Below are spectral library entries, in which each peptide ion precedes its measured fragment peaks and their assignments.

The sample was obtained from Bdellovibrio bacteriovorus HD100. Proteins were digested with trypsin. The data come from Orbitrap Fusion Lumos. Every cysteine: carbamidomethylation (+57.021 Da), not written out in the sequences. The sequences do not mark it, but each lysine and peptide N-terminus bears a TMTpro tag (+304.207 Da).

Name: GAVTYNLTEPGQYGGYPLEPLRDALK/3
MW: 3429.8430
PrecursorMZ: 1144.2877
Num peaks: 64
226.818 47
230.169 18
278.113 8 internal YN
283.139 17 internal PGQ
305.213 13 tag ion
311.171 7
362.235 21 b1
389.725 7
405.278 7 a2
433.271 47 b2
451.319 27 y1
455.750 7
504.345 12 a3
532.340 63 b3
553.808 7
558.855 30 y7^2
562.814 7
564.404 8 y2
615.377 12 b4-18
633.387 50 b4
635.441 21 y3
723.311 8
728.444 35 y10^2
768.456 8 a5
778.439 12 b5-18
786.392 9
796.450 34 b5
809.978 7 y11^2
838.488 8 y12^2
866.994 14 y13^2
910.492 59 b6
948.534 11 y14^2
995.585 7 a7
1013.060 7
1023.576 44 b7
1089.594 100 y17^2
1099.681 8 y7-17
1116.700 29 y7
1124.625 29 b8
1138.615 37 parent-17^3
1154.621 16
1204.639 15 y19^2
1209.650 7
1225.674 8 a9
1235.653 21 b9-18
1253.664 74 b9
1261.684 12
1318.212 6 y21^2
1318.703 12 y21^2 13C
1399.206 17
1400.241 11
1450.752 15
1455.879 37 y10
1491.281 11 y24-17^2
1500.296 9
1535.811 6 b12
1629.851 17
1635.380 15
1635.858 47
1732.989 15 y13
1896.066 7 y14
2023.074 9
2178.186 23 y17
2981.312 13
Chance of being right: 99%

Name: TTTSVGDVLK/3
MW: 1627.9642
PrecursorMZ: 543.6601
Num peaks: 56
187.108 6 internal SV
226.812 6
226.828 15
230.170 4
232.176 2
244.128 3 internal SVG
245.154 2
272.124 12 internal VGD
282.705 2 y2^2
286.672 3
295.677 3
305.214 5 tag ion
329.686 2
330.188 24
339.193 13
359.154 4 internal SVGD
365.725 5
388.287 2
388.727 6
406.261 9 b1
426.243 2
434.292 1 y1-17
450.316 6
451.320 100 y1
452.737 2
463.285 2
465.745 4
489.297 4 b2-18
507.309 14 b2
527.294 1
563.402 4
564.403 88 y2
580.361 3 a3
590.347 12 b3-18
608.356 19 b3
651.366 3
659.370 4
663.472 8 y3
667.394 4 a4
677.378 47 b4-18
694.389 3
695.389 52 b4
766.461 3 a5
776.444 4 b5-18
778.497 4 y4
794.457 9 b5
835.518 9 y5
851.477 6 b6
894.522 1
924.479 1
930.486 1
948.495 2 b7-18
965.504 3
966.505 62 b7
1065.576 4 b8
1156.037 1
Chance of being right: 99%

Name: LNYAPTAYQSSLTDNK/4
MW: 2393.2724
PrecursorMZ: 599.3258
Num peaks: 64
136.075 50 imm Y
181.097 12
207.112 2 internal YA-28
216.097 2 internal QS
217.081 4 internal TD
226.818 9
230.170 3
235.107 2 internal YA
252.134 12 internal APT-18
266.674 2
270.144 11 internal APT
292.128 7 internal YQ
305.214 13 tag ion
348.205 5
350.159 3
363.166 3 internal AYQ
379.700 3
380.199 3
383.725 7
388.287 12
390.303 3 a1
391.221 2 y4^2
405.212 7
418.298 16 b1
433.207 6 internal YAPT
450.234 4
451.319 25 y1
468.330 5
473.769 2
495.288 2
504.347 4 a2
509.286 5
531.341 8
532.340 100 b2
548.333 4 y2-17
549.862 4
561.266 5 internal PTAYQ
565.362 27 y2
606.882 11
648.298 2 internal PTAYQS
663.363 5 y3-17
667.408 20 a3
680.389 22 y3
694.402 7
695.403 71 b3
703.467 4
717.320 4
738.449 6 a4
763.425 3 y4-18
764.411 5 y4-17
765.439 8
766.440 61 b4
781.436 23 y4
814.924 2 y12^2
894.517 6 y5
946.526 2 b6-18
964.539 3 b6
981.552 6 y6
1035.576 6 b7
1050.573 3 y7-18
1051.563 2 y7-17
1068.585 8 y7
1179.616 2 y8-17
1198.642 2 b8
Chance of being right: 99%